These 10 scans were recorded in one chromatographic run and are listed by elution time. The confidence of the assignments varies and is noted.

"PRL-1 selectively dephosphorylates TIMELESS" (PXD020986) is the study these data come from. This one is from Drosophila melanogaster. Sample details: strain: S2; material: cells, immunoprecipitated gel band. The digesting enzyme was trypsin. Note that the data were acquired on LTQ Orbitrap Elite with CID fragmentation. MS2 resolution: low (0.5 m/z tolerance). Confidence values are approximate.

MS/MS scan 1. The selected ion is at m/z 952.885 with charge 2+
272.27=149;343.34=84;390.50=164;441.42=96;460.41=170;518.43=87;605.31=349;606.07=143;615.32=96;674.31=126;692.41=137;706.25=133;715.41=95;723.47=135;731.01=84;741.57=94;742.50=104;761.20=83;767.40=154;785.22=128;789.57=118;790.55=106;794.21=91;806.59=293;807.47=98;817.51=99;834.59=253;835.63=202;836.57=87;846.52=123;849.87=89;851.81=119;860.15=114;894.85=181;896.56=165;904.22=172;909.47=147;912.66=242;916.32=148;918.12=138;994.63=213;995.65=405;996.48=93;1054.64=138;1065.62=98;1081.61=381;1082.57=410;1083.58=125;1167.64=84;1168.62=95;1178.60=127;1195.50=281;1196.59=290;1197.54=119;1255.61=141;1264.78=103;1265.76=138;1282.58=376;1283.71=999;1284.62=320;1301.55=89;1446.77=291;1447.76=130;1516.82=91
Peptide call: VSDSAYSNSC[+57.0215]S[+27.9949]NSQSQR
Est. probability: 0.50
Competing matches: VSDSAYSNSC[+57.0215]SNS[+27.9949]QSQR (prob. 0.30); none of these (prob. 0.20)
The site of the modification is ambiguous.
Identified fragments (top candidate): 390.50 y3, 460.41 b5, 518.43 y4, 605.31 y5, 692.41 b7-H2O, 723.47 y12²⁺, 806.59 b8-H2O, 817.51 y7-NH3, 834.59 y7, 860.15 y15²⁺, 994.63 y8, 1054.64 b10-NH3, 1081.61 y9, 1168.62 b11-H2O, 1178.60 y10-NH3, 1195.50 y10, 1282.58 y11, 1283.71 b12-NH3, 1284.62 b12-NH3 M+1, 1516.82 y13

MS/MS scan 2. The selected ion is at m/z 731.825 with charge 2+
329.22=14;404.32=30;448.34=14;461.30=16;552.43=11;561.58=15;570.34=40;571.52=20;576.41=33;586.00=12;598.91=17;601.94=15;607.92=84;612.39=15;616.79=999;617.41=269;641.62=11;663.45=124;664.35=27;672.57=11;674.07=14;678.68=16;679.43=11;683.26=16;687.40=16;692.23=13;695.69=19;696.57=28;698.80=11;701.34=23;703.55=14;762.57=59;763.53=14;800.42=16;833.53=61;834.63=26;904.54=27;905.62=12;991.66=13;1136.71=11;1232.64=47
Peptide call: TEPGSSAAVSD[+57.0215]PC[+57.0215]K
Est. probability: 0.70
Competing matches: none of these (prob. 0.30)
Identified fragments: 404.32 y3, 576.41 y4, 607.92 y12-H2O²⁺, 616.79 y12²⁺, 663.45 y5, 664.35 y5 M+1, 701.34 b8, 762.57 y6, 763.53 y6 M+1, 833.53 y7, 834.63 y7 M+1, 904.54 y8, 905.62 y8 M+1, 1232.64 y12

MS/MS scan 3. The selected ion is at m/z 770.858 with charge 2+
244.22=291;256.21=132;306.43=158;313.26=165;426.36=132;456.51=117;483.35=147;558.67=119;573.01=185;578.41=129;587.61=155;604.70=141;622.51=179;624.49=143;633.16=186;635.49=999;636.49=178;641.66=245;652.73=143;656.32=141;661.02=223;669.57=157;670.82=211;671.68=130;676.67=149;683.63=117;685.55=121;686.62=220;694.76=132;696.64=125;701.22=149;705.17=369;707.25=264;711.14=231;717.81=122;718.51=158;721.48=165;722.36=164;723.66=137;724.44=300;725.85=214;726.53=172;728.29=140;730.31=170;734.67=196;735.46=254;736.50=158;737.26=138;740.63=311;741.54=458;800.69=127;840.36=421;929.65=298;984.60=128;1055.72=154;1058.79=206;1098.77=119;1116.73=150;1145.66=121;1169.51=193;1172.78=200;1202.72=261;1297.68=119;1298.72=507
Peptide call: no reliable match

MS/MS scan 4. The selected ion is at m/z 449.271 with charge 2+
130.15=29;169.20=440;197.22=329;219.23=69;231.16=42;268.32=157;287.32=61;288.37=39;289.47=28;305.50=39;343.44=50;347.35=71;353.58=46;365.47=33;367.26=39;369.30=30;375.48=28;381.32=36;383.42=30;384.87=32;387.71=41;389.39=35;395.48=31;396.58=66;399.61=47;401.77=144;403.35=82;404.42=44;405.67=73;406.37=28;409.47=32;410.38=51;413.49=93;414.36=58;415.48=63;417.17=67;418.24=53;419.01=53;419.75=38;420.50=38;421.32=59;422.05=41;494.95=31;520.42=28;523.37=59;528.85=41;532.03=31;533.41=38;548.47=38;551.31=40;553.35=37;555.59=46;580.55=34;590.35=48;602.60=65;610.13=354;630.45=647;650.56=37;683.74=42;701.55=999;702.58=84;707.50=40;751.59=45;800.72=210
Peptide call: PVAPSVVTK
Est. probability: 0.99
Competing matches: -
Molecular formula: C41H72N10O12
Monoisotopic mass: 896.5331 Da
Stretches of unproven order: S5-V7
Identified fragments: 130.15 y1-NH3, 169.20 a2, 197.22 b2, 268.32 b3, 365.47 b4, 630.45 y6, 650.56 b7, 701.55 y7, 702.58 y7 M+1, 751.59 b8, 800.72 y8

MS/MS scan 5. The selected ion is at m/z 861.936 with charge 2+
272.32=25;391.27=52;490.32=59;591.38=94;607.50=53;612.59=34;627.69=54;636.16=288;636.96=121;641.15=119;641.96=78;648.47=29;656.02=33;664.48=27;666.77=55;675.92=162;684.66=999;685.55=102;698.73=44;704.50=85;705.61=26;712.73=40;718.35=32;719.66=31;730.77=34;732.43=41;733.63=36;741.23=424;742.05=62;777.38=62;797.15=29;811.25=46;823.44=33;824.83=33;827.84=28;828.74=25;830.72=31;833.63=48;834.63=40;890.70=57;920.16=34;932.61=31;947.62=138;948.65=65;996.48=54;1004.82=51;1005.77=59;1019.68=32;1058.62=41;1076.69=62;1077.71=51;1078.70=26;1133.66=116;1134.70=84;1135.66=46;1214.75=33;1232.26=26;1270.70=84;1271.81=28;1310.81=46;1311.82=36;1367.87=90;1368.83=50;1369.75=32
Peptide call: LELPH[+57.0215]ENELTVSER
Est. probability: 0.50
Competing matches: LELPHE[+57.0215]NELTVSER (prob. 0.15); LELPHENE[+57.0215]LTVSER (prob. 0.05); none of these (prob. 0.30)
The site of the modification is ambiguous.
Identified fragments (top candidate): 391.27 y3, 490.32 y4, 591.38 y5, 636.16 y10²⁺, 684.66 y11²⁺, 704.50 y6, 705.61 y6 M+1, 741.23 y12²⁺, 833.63 y7, 947.62 y8, 948.65 y8 M+1, 1019.68 b8, 1058.62 y9-H2O, 1076.69 y9, 1077.71 y9 M+1, 1270.70 y10, 1271.81 y10 M+1, 1367.87 y11, 1368.83 y11 M+1

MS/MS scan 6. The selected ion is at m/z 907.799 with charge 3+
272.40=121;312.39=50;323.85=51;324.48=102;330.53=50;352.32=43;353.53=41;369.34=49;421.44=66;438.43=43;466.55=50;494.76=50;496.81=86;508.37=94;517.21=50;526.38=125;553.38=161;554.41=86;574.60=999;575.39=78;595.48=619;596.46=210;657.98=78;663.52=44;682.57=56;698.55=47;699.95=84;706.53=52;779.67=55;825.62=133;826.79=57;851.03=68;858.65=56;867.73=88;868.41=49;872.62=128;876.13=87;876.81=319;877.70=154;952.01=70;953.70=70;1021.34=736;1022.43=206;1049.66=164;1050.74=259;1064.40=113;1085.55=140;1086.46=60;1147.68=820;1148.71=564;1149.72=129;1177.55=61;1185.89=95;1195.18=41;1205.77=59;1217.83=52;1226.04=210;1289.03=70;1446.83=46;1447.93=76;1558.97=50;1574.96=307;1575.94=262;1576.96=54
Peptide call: [+57.0215]-FFNSKPVTAPAELDPPKTEPPEPR
Est. probability: 0.70
Competing matches: none of these (prob. 0.30)
Identified fragments: 272.40 y2, 352.32 b2, 438.43 a3, 553.38 b4, 595.48 y5, 596.46 y5 M+1, 663.52 b5-H2O, 706.53 y6-H2O, 825.62 y7, 826.79 y7 M+1, 872.62 y16²⁺, 876.13 b16-H2O²⁺, 953.70 y8, 1021.34 y19²⁺, 1049.66 b9, 1050.74 y9, 1064.40 b19²⁺, 1085.55 y20²⁺, 1147.68 y10, 1148.71 y10 M+1, 1185.89 y22²⁺, 1217.83 b11, 1226.04 b22²⁺, 1558.97 y14-NH3, 1574.96 b14

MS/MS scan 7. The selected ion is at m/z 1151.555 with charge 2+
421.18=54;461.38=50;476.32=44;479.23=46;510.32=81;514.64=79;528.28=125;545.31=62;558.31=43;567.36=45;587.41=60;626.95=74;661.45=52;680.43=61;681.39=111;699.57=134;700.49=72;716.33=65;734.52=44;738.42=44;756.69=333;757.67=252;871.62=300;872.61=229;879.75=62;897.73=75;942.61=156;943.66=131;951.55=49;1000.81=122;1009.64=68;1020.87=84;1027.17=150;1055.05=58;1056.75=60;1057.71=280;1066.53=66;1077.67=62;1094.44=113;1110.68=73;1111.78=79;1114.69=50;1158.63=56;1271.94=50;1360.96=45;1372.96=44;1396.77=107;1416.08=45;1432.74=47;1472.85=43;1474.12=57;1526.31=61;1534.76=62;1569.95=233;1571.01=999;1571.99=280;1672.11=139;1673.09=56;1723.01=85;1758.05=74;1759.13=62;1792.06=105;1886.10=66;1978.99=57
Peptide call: SANSNASTPTTITGGAN[+0.9840]GWLQPR
Est. probability: 0.65
Competing matches: SANSNASTPTTITGGANGWLQ[+0.9840]PR (prob. 0.15); none of these (prob. 0.20)
The site of the modification is ambiguous.
Identified fragments (top candidate): 528.28 b6-NH3, 545.31 b6, 626.95 y12-H2O²⁺, 699.57 y5, 700.49 y5 M+1, 716.33 b8-NH3, 756.69 y6, 871.62 y7, 879.75 y17²⁺, 942.61 y8, 1056.75 y10, 1472.85 y14, 1569.95 y15, 1758.05 y17, 1759.13 y17 M+1, 1886.10 b20-NH3

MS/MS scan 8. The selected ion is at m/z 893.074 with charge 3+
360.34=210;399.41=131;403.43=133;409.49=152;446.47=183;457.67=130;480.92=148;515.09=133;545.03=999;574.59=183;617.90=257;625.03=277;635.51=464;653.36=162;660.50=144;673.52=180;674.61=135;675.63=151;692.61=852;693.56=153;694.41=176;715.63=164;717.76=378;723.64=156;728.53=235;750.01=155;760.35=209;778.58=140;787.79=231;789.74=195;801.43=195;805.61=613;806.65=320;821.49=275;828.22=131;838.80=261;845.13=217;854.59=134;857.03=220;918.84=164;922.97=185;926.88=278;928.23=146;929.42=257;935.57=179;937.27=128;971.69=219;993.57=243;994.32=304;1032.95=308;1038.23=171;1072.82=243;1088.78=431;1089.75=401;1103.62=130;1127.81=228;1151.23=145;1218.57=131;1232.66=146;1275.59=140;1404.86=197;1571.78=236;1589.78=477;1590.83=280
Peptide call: GEP[+15.9949]GLDGFQGEEGDGGAP[+15.9949]GLIGFQGQR
Est. probability: 0.35
Competing matches: none of these (prob. 0.65)
Identified fragments: 360.34 y3, 403.43 y7²⁺, 545.03 y10²⁺, 635.51 y5, 692.61 y6, 693.56 y6 M+1, 723.64 y15²⁺, 805.61 y7, 806.65 y7 M+1, 928.23 b20-H2O²⁺, 937.27 b20²⁺, 993.57 b21²⁺, 1038.23 y21-H2O²⁺, 1088.78 y10, 1103.62 b11, 1232.66 b12, 1571.78 b17-H2O, 1589.78 b17, 1590.83 b17 M+1

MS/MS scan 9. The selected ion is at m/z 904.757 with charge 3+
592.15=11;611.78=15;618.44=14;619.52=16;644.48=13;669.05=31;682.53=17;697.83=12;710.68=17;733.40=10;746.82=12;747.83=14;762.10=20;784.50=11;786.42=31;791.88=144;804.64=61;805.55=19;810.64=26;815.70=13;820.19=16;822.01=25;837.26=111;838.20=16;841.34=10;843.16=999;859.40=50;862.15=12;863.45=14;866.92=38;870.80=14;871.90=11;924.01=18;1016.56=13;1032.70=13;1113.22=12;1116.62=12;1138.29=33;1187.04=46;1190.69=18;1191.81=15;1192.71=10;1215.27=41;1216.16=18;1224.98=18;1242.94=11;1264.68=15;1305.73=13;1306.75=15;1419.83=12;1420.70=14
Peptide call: DAPGPPM[+15.9949]WKPSINN[+0.9840]GTDLWESNLR
Est. probability: 0.50
Competing matches: DAPGPPMWKP[+15.9949]SINN[+0.9840]GTDLWESNLR (prob. 0.15); DAPGPP[+15.9949]MWKPSINN[+0.9840]GTDLWESNLR (prob. 0.15); DAP[+15.9949]GPPMWKPSINN[+0.9840]GTDLWESNLR (prob. 0.10); none of these (prob. 0.10)
The site of the modification is ambiguous.
Organism: Drosophila melanogaster
Identified fragments (top candidate): 791.88 y20³⁺, 804.64 y6, 805.55 y6 M+1, 843.16 y22³⁺, 859.40 y15²⁺, 1138.29 y19²⁺, 1187.04 y20²⁺, 1215.27 y21²⁺

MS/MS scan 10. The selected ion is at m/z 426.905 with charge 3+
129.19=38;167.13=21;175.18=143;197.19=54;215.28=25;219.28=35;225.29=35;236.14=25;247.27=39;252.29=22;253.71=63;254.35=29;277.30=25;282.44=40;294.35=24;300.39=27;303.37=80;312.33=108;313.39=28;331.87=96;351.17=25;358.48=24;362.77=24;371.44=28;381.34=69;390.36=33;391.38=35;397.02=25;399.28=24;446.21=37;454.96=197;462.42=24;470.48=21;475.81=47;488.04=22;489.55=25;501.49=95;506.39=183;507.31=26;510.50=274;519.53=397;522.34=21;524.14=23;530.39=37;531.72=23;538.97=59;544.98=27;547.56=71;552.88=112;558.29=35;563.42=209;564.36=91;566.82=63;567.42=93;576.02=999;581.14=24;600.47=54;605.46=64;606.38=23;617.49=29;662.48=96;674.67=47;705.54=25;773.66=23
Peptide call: KLEFVVGH[+57.0215]HR
Est. probability: 0.60
Competing matches: KLEFVVGHH[+57.0215]R (prob. 0.15); none of these (prob. 0.25)
The site of the modification is ambiguous.
Identified fragments (top candidate): 175.18 y1, 225.29 b2-NH3, 312.33 y2, 331.87 y5²⁺, 371.44 b3, 381.34 y6²⁺, 454.96 y7²⁺, 506.39 y3, 507.31 y3 M+1, 510.50 y8-H2O²⁺, 519.53 y8²⁺, 552.88 b9²⁺, 563.42 y4, 564.36 y4 M+1, 576.02 y9²⁺, 617.49 b5, 662.48 y5, 773.66 b7